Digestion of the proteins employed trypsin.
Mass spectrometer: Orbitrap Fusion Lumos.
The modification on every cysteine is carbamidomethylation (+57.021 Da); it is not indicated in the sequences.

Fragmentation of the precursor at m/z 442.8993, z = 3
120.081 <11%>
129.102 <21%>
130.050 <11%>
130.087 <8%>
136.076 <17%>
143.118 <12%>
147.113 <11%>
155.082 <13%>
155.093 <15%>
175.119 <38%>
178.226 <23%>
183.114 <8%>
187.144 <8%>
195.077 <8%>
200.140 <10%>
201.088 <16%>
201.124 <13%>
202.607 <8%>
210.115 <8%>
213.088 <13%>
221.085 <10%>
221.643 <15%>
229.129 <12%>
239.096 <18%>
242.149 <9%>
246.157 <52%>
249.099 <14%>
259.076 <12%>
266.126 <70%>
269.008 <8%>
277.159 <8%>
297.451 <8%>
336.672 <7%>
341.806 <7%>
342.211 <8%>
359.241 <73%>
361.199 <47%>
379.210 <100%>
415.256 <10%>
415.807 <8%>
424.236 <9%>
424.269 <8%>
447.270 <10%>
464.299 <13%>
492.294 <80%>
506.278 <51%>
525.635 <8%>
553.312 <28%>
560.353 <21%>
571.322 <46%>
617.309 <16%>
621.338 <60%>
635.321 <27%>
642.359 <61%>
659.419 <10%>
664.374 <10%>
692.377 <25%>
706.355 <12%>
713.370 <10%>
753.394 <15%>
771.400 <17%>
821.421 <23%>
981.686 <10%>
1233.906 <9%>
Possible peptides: {"HQLLEAEM(ox)LAR": 0.99}
Modifications: oxidation on M8; Error: -0.1 ppm; Matched intensity: 65%; Bond coverage: 9 of 10; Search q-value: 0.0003; Neutral mass: 1325.676 Da
Fragment matches: 379.21 -> b3, 492.29 -> b4, 359.24 -> y3, 266.13 -> b2, 642.36 -> y6-CH4SO, 621.34 -> b5, 246.16 -> y2, 506.28 -> y4, 361.20 -> b3-H2O, 571.32 -> y5-CH4SO, 175.12 -> y1, 635.32 -> y5, 692.38 -> b6, 821.42 -> b7, 771.40 -> y7-CH4SO, 617.31 -> y5-H2O, 201.09 -> internal-EA, 249.10 -> b2-NH3, 464.30 -> a4, 706.36 -> y6, 229.13 -> y2-NH3, 242.15 -> internal-QL, 342.21 -> y3-NH3